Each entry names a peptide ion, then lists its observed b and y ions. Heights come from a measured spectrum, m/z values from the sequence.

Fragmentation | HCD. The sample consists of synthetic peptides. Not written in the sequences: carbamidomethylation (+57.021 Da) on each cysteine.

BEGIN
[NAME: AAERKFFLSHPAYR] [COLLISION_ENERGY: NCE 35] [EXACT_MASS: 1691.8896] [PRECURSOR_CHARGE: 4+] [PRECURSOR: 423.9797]
MZ  Height  Ion
143.081  5  b2
175.119  13  y1
253.640  38  y4++
322.169  8  y5++
338.182  14  y2
352.198  4  b6++
365.685  4  y6++
409.219  38  y3
422.227  3  y7++
428.225  2  b4
495.761  4  y8++
506.272  100  y4
517.612  4  y12+++
541.291  9  y13+++
556.320  6  b5
594.320  3  b10++
643.331  6  y5
703.389  1  b6
730.363  8  y6
843.447  2  y7
END

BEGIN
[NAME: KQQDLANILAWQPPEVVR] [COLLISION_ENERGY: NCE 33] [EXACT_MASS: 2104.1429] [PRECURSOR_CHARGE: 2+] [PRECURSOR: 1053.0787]
MZ  Height  Ion
175.119  17  y1
257.161  6  b2
500.246  15  b4
599.351  12  y5
613.330  8  b5
684.367  8  b6
696.404  100  y6
798.410  6  b7
824.462  23  y7
911.495  12  b8
1010.542  32  y8
1024.579  6  b9
1081.579  51  y9
1095.616  7  b10
1194.663  49  y10
1307.747  14  y11
1421.790  26  y12
1492.827  24  y13
1605.911  15  y14
1720.938  6  y15
1848.997  6  y16
END

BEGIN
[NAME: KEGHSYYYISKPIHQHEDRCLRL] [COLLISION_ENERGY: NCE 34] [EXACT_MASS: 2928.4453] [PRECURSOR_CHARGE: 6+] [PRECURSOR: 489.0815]
MZ  Height  Ion
132.102  16  y1
226.616  11  b4++
288.203  5  y2
351.664  11  b6++
359.213  24  y5++
366.854  14  y8+++
401.287  3  y3
410.193  5  b10+++
416.727  35  y6++
433.196  32  b7++
452.225  11  b4
455.226  68  y10+++
481.248  24  y7++
492.921  16  y11+++
514.727  19  b8++
525.272  100  y12+++
539.257  5  b5
549.777  46  y8++
561.318  5  y4
567.970  8  y13+++
596.981  16  y14+++
613.807  38  y9++
634.676  11  y15+++
682.336  68  y10++
689.030  5  y16+++
702.321  5  b6
717.419  5  y5
738.878  19  y11++
743.385  3  y17+++
787.404  78  y12++
865.384  11  b7
894.968  11  y14++
1028.447  5  b8
END